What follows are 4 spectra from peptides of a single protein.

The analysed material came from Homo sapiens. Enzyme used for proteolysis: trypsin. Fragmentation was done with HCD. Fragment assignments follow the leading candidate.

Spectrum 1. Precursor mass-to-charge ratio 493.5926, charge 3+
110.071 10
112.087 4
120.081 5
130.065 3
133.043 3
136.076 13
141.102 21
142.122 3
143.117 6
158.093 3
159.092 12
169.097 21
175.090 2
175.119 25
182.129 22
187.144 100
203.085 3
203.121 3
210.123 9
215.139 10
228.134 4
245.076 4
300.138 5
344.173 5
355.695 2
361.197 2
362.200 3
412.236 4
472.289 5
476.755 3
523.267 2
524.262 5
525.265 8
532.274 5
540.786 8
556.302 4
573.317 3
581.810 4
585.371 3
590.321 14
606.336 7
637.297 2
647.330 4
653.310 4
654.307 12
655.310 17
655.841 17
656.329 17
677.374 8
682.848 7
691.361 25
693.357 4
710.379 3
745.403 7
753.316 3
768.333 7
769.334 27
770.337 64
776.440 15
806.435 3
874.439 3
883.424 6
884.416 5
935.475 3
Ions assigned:
  175.12 y1 +R
  573.32 y5
  710.38 y6 +H
  355.70 y6++
  412.24 y7++ +L
  476.76 y8++ +E
  540.79 y9++ +Q
  590.32 y10++ +V
  655.84 y11++ +M
  691.36 y12++ +A
  169.10 b2 +PA
  300.14 b3 +M
  158.09 y1-NH3
  693.36 y6-NH3
  806.44 y7-NH3
  935.48 y8-NH3
  532.27 y9-NH3++
  581.81 y10-NH3++
  647.33 y11-NH3++
  682.85 y12-NH3++
  141.10 a2
  110.07 immonium H
  112.09 immonium R-NH3
Match: PAMVQELHQGGRR
Match confidence: confident

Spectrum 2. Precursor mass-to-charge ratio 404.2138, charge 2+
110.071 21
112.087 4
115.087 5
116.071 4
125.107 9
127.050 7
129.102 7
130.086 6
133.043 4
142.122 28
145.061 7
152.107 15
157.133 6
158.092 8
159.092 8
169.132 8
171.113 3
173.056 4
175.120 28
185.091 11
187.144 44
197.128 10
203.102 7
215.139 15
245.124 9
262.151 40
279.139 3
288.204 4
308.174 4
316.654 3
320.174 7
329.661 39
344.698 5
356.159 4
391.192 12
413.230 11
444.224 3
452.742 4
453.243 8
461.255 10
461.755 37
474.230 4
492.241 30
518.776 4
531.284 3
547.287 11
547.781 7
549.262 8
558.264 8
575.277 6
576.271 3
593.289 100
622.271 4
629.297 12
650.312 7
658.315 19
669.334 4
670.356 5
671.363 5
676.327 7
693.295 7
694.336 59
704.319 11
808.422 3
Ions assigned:
  175.12 y1 +R
  262.15 y2 +S
  391.19 y3 +E
  492.24 y4 +T
  593.29 y5 +T
  694.34 y6 +T
  215.14 b2 +LT
  158.09 y1-NH3
  245.12 y2-NH3
  474.23 y4-H2O
  575.28 y5-H2O
  676.33 y6-H2O
  197.13 b2-H2O
  187.14 a2
  185.09 internal TT-H2O
  203.10 internal TT
  112.09 immonium R-NH3
Match: LTTTESR
Match confidence: confident

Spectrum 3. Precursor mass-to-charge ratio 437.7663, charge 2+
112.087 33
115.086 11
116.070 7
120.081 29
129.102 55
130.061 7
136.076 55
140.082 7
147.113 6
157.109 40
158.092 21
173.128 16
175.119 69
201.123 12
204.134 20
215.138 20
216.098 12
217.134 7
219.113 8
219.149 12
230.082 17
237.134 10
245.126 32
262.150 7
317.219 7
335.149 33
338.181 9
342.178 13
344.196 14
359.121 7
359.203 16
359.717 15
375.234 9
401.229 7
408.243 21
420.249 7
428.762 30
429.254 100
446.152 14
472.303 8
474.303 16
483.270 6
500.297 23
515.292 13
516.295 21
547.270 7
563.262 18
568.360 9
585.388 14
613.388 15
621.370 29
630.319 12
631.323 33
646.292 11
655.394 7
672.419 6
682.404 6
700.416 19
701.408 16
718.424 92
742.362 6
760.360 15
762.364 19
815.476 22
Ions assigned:
  175.12 y1 +R
  262.15 y2 +S
  375.23 y3 +I
  474.30 y4 +V
  621.37 y5 +F
  718.42 y6 +P
  359.72 y6++
  401.23 b3 +RPF
  500.30 b4 +V
  613.39 b5 +I
  700.42 b6 +S
  157.11 y1-H2O
  158.09 y1-NH3
  245.13 y2-NH3
  237.13 b2-NH3
  483.27 b4-NH3
  682.40 b6-H2O
  472.30 a4
  585.39 a5
  672.42 a6
  428.76 precursor-H2O++
  429.25 precursor-NH3++
  173.13 internal IS-CO
  201.12 internal IS
  344.20 internal PFV
  112.09 immonium R-NH3
  120.08 immonium F
Match: RPFVISR
Match confidence: confident

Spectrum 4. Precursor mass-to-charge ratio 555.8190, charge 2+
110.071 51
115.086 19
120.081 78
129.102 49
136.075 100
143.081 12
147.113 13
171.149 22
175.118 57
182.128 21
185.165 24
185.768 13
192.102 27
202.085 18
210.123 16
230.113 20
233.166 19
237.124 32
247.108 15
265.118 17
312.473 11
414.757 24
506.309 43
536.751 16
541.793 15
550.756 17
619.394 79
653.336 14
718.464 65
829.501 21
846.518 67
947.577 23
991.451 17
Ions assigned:
  175.12 y1 +R
  506.31 y4 +FLA
  619.39 y5 +I
  718.46 y6 +V
  846.52 y7 +Q
  947.58 y8 +T
  265.12 b2 +YT
  829.50 y7-NH3
  247.11 b2-H2O
  237.12 a2
  230.11 internal TQ
  120.08 immonium F
  136.08 immonium Y
Match: YTQVIFLAR
Match confidence: confident

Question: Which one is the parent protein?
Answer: Lysosomal alpha-glucosidase (GAA, P10253).

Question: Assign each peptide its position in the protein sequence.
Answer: PAMVQELHQGGRR (425-437), RPFVISR (594-600), LTTTESR (831-837), YTQVIFLAR (873-881).

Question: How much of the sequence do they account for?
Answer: 36 of 952 residues; coverage 4%.